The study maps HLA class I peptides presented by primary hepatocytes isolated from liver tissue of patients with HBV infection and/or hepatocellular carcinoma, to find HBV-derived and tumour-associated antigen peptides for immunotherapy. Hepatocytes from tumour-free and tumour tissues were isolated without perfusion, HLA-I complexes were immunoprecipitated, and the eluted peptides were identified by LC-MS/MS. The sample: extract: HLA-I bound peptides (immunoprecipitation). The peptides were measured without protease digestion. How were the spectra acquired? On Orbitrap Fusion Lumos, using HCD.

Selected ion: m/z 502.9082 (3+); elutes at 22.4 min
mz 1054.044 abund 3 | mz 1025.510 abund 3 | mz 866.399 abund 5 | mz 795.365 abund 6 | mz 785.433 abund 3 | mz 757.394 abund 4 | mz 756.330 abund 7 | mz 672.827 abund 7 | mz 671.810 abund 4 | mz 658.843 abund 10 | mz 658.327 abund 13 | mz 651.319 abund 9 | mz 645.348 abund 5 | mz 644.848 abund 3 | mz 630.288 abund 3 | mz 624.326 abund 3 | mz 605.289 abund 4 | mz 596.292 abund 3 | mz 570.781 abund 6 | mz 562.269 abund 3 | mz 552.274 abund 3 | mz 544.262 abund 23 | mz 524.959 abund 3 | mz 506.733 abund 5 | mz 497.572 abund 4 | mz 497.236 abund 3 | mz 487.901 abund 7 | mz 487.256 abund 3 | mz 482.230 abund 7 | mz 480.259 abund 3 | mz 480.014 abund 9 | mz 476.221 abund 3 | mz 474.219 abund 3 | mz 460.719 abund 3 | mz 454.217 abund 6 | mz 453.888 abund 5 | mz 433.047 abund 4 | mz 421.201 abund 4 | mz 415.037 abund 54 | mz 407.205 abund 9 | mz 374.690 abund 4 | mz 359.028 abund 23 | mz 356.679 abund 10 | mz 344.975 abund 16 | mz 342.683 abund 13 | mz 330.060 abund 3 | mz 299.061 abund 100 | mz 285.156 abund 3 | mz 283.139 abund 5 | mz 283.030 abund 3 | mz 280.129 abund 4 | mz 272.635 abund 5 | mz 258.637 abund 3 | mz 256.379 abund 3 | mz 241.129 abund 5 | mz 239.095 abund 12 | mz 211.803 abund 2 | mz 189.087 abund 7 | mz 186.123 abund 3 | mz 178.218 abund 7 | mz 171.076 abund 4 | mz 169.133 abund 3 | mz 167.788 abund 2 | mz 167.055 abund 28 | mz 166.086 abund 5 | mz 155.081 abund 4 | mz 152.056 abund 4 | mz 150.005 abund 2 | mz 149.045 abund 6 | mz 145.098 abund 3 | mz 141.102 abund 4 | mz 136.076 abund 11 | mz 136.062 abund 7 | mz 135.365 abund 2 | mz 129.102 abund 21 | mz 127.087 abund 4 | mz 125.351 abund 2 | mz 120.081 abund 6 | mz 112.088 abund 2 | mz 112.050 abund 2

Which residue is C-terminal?
Residue: phenylalanine (F).

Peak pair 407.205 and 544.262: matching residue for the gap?
Delta = 137.057; match: histidine (H) (residue mass 137.059).

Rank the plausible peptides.
YSRHPAENGKSNF (99%)

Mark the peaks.
112.088 is R-NH3 immonium, 120.081 is F immonium, 136.076 is Y immonium, 166.086 is y1, 272.635 is b4(2+), 280.129 is y2, 356.679 is b6(2+), 407.205 is b3, 421.201 is b7(2+), 482.230 is y9(2+), 497.236 is precursor-NH3(3+), 497.572 is precursor-NH3(3+) 13C, 506.733 is b9(2+), 544.262 is b4, 552.274 is y5, 562.269 is b10-NH3(2+), 570.781 is b10(2+), 605.289 is b11-H2O(2+), 795.365 is y7, 866.399 is y8

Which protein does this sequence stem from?
Beta-2-microglobulin (B2M, P61769), residues 30 to 42.

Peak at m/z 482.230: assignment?
The m/z 482.230 peak is y9(2+), meaning the last 9 residues (PAENGKSNF), charge 2+.